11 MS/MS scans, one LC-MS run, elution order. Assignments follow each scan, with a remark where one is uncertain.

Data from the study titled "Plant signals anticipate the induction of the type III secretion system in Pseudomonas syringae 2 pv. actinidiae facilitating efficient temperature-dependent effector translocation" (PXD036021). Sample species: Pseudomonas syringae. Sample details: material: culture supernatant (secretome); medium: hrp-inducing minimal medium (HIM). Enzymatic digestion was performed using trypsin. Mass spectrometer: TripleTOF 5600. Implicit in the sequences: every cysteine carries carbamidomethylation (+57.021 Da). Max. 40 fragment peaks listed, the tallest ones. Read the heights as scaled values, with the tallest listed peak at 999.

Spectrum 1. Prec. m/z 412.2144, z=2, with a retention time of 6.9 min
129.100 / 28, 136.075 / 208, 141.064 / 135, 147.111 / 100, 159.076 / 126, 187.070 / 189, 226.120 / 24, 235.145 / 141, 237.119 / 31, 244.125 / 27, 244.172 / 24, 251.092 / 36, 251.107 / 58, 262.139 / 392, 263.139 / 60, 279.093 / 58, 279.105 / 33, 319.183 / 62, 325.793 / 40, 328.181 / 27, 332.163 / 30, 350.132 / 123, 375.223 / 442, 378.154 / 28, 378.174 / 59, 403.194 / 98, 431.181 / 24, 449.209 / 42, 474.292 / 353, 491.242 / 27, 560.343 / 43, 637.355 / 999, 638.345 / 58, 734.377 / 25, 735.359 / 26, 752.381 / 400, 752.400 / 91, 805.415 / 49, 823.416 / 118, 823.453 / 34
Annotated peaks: 147.11 is y1 +K | 262.14 is y2 +D | 375.22 is y3 +L | 474.29 is y4 +V | 637.36 is y5 +Y | 319.18 is y5 2+ | 187.07 is b2 +GE | 350.13 is b3 +Y | 449.21 is b4 +V | 244.13 is y2-H2O | 159.08 is a2 | 823.42 is precursor | 235.15 is internal YV-CO | 263.14 is internal YV | 136.08 is imm. Y
Candidates:
- GEYVLDK 40%
- something else 60%

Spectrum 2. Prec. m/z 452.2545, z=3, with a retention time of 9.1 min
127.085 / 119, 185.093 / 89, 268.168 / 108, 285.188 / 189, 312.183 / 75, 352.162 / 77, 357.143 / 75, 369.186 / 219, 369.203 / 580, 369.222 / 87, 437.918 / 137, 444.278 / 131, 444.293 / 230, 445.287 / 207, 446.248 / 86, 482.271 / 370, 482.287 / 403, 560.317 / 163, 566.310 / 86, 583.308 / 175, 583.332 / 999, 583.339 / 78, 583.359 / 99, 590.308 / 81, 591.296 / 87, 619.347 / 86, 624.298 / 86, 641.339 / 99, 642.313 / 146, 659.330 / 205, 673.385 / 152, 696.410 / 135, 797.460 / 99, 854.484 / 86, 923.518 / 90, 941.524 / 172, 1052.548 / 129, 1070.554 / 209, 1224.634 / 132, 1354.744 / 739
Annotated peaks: no assignments
Candidates: none found

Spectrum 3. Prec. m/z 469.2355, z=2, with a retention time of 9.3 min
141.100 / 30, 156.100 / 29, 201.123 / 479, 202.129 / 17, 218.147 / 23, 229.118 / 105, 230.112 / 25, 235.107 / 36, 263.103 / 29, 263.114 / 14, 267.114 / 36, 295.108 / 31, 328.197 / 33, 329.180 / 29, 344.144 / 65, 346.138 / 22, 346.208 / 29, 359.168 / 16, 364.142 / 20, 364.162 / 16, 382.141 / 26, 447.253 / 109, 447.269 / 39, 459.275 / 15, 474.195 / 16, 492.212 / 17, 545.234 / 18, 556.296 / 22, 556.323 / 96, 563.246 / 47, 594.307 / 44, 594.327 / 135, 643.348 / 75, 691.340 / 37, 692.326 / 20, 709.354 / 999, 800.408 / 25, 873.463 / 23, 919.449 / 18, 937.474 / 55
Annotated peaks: no assignments
Candidates: no reliable match

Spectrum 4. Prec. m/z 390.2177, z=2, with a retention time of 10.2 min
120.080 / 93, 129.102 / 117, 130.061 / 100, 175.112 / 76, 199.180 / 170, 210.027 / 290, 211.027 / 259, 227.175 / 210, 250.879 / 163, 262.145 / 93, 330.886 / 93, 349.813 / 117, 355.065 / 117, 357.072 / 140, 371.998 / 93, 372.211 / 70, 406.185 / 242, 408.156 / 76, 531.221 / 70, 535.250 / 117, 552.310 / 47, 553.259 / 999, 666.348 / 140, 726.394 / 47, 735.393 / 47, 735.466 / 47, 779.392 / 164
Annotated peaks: 262.15 is y2 +DK | 553.26 is y5 +SGF | 666.35 is y6 +I | 227.18 is b2 +LI | 129.10 is y1-H2O | 535.25 is y5-H2O | 199.18 is a2 | 120.08 is imm. F
Candidates:
- LISGFDK 65%
- something else 35%

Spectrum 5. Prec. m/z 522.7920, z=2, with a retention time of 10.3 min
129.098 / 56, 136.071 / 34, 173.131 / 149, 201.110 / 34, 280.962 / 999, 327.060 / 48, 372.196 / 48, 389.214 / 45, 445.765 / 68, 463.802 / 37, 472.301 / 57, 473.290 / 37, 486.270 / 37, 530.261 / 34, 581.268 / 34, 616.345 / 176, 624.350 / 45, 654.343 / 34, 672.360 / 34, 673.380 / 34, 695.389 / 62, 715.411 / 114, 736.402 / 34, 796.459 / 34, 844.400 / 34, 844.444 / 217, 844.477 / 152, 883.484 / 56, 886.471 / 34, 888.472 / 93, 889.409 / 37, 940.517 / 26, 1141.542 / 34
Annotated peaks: 389.21 is y3 +VDR | 616.35 is y5 +NL | 715.41 is y6 +V | 844.44 is y7 +E | 173.13 is a2
Candidates:
- TVEVNLVDR 75%
- something else 25%

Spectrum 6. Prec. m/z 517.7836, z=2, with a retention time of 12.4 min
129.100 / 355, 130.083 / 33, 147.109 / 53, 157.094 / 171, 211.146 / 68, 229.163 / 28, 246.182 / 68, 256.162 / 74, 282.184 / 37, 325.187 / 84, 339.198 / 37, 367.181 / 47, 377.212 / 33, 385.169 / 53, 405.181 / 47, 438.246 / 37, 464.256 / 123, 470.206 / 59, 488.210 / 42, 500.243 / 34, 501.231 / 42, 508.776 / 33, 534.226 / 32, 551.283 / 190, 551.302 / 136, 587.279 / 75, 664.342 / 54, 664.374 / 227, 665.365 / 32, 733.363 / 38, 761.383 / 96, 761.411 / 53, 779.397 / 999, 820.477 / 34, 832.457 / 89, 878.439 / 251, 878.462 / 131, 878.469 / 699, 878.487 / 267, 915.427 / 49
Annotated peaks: no assignments
Candidates: not identified

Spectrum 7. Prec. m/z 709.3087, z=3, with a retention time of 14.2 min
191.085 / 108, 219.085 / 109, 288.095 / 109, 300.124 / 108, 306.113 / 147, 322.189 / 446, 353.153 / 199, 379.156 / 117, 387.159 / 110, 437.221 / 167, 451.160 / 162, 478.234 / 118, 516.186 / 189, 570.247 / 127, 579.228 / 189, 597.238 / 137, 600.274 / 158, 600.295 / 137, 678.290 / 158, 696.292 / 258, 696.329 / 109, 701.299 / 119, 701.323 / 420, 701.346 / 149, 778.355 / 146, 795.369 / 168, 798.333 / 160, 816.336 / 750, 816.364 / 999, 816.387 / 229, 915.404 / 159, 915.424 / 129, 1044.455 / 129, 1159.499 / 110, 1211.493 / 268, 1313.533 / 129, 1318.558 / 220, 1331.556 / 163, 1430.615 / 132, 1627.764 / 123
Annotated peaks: 322.19 is y2 +FR | 437.22 is y3 +D | 600.27 is y4 +Y | 701.32 is y5 +T | 816.36 is y6 +D | 915.42 is y7 +V | 1044.46 is y8 +E | 1159.50 is y9 +D | 1331.56 is y11 +DG | 1430.62 is y12 +V | 306.11 is b3 +SMS | 597.24 is b5 +YQ | 696.29 is b6 +V | 795.37 is b7 +V | 1211.49 is b11 | 798.33 is y6-H2O | 1313.53 is y11-H2O | 451.16 is b4-H2O | 579.23 is b5-H2O | 678.29 is b6-H2O | 778.36 is b7-NH3 | 191.09 is a2 | 478.23 is internal SYQV
Candidates:
- SMSYQVVDGDEVDTYDFR 98%
Chemical formula: C91H132N22O35S; Residues the ladder does not order: S1-S3, Y4-Q5, D8-G9, F17-R18

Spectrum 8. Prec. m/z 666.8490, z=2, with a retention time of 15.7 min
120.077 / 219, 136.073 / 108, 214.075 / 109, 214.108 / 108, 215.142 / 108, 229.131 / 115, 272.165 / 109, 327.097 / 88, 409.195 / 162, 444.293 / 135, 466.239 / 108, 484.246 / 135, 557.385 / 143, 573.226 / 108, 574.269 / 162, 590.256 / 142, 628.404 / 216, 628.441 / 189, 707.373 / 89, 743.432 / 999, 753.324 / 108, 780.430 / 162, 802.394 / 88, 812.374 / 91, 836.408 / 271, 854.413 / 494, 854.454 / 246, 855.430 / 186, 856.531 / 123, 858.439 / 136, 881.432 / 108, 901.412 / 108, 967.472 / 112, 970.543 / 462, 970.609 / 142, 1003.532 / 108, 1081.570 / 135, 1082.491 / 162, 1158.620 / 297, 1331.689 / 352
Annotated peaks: 444.29 is y4 | 557.39 is y5 +L | 628.40 is y6 +A | 743.43 is y7 +D | 856.53 is y8 +I | 970.54 is y9 +N | 1158.62 is y11 +GM | 590.26 is b6 | 573.23 is b6-NH3
Candidates:
- SSGMNIDALGVLR 95%
Chemical formula: C55H97N17O19S; Residues the ladder does not order: G3-M4, G10-R13

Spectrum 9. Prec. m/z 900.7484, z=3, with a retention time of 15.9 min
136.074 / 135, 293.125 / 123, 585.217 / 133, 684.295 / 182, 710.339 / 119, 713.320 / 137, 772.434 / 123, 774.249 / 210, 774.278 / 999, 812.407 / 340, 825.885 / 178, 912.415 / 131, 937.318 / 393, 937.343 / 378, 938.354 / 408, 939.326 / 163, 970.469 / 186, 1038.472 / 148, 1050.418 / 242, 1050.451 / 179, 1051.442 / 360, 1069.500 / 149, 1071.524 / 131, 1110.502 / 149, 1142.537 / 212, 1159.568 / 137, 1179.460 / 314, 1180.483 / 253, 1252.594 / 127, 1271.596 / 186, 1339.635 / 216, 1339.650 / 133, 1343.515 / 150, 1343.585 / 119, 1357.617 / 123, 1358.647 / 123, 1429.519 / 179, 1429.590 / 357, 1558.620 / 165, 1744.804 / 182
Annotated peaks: no assignments
Candidates: none found

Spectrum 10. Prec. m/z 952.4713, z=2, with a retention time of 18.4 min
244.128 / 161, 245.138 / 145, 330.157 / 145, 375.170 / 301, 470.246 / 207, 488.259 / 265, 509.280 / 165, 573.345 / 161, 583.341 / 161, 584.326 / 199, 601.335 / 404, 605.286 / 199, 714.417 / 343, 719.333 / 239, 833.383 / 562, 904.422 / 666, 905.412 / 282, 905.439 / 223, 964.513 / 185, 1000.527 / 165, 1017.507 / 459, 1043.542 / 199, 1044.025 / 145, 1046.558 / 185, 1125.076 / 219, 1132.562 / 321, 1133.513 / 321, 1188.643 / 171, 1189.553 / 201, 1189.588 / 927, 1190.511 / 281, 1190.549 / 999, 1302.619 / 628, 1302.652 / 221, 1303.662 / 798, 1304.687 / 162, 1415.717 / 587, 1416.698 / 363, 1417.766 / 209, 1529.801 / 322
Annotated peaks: no assignments
Candidates: none found
Several fragments fit a peptide of similar m/z: GSVMILLGDLANNSTQNR (2+), giving 244.13 is b3 | 375.17 is b4 | 601.34 is b6 | 714.42 is b7 | 833.38 is y7 | 904.42 is y8 | 1017.51 is y9 | 1189.55 is y11 | 1415.72 is y13

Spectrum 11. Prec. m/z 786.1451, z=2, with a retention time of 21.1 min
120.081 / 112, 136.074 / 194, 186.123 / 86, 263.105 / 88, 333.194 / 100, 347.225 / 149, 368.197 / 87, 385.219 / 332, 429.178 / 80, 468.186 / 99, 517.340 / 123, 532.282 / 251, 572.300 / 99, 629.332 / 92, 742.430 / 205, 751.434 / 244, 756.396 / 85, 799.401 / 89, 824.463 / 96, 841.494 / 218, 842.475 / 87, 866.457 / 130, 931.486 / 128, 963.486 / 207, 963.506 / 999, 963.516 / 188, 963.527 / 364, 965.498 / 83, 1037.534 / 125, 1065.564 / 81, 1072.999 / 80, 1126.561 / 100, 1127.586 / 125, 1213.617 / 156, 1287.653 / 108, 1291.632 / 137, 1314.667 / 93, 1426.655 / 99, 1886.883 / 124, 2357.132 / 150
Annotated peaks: no assignments
Candidates: unidentified